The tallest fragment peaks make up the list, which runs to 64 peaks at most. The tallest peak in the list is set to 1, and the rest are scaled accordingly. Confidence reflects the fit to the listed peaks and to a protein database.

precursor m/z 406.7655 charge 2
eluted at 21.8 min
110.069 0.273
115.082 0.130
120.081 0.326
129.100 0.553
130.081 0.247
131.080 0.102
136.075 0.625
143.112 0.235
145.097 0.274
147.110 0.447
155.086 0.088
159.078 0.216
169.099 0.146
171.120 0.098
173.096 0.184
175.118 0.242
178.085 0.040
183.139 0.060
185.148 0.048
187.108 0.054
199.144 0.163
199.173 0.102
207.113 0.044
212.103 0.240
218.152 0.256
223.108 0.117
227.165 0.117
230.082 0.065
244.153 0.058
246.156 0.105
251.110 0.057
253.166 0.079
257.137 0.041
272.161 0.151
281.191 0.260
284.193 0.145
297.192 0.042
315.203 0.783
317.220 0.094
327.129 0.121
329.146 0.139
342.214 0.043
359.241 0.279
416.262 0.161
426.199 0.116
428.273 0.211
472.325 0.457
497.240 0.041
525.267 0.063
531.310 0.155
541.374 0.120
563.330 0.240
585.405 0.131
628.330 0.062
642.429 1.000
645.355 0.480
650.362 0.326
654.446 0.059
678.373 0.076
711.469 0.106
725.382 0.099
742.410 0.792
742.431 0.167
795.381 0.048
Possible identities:
  TGLLIPAK, secure
Modifications: none
Chemical formula: C38H69N9O10
Monoisotopic mass: 811.5167 Da
Error: -0.4 ppm
Explained intensity: 18%
Bond coverage: 6 of 7
Precursor neutral mass: 811.516 Da
Stretches of unproven order: none
Explained peaks:
110.069 0.273 (unassigned)
115.082 0.130 (unassigned)
120.081 0.326 (unassigned)
129.100 0.553 (unassigned)
130.081 0.247 (unassigned)
131.080 0.102 (a2)
136.075 0.625 (unassigned)
143.112 0.235 (unassigned)
145.097 0.274 (unassigned)
147.110 0.447 (y1)
155.086 0.088 (unassigned)
159.078 0.216 (b2)
169.099 0.146 (unassigned)
171.120 0.098 (unassigned)
173.096 0.184 (unassigned)
175.118 0.242 (unassigned)
178.085 0.040 (unassigned)
183.139 0.060 (unassigned)
185.148 0.048 (unassigned)
187.108 0.054 (unassigned)
199.144 0.163 (unassigned)
199.173 0.102 (unassigned)
207.113 0.044 (unassigned)
212.103 0.240 (unassigned)
218.152 0.256 (y2)
223.108 0.117 (unassigned)
227.165 0.117 (unassigned)
230.082 0.065 (unassigned)
244.153 0.058 (unassigned)
246.156 0.105 (unassigned)
251.110 0.057 (unassigned)
253.166 0.079 (unassigned)
257.137 0.041 (unassigned)
272.161 0.151 (b3)
281.191 0.260 (unassigned)
284.193 0.145 (unassigned)
297.192 0.042 (y3-H2O)
315.203 0.783 (y3)
317.220 0.094 (unassigned)
327.129 0.121 (unassigned)
329.146 0.139 (unassigned)
342.214 0.043 (unassigned)
359.241 0.279 (unassigned)
416.262 0.161 (unassigned)
426.199 0.116 (unassigned)
428.273 0.211 (unassigned)
472.325 0.457 (unassigned)
497.240 0.041 (unassigned)
525.267 0.063 (unassigned)
531.310 0.155 (unassigned)
541.374 0.120 (y5)
563.330 0.240 (unassigned)
585.405 0.131 (unassigned)
628.330 0.062 (unassigned)
642.429 1.000 (unassigned)
645.355 0.480 (unassigned)
650.362 0.326 (unassigned)
654.446 0.059 (y6)
678.373 0.076 (unassigned)
711.469 0.106 (y7)
725.382 0.099 (unassigned)
742.410 0.792 (unassigned)
742.431 0.167 (unassigned)
795.381 0.048 (unassigned)
Looks chimeric with: YSFGLAR, charge 2, m/z 407.22; its peaks: 175.118 is y1, 246.156 is y2, 359.241 is y3, 416.262 is y4, 563.330 is y5, 650.362 is y6

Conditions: Digestion enzyme: trypsin.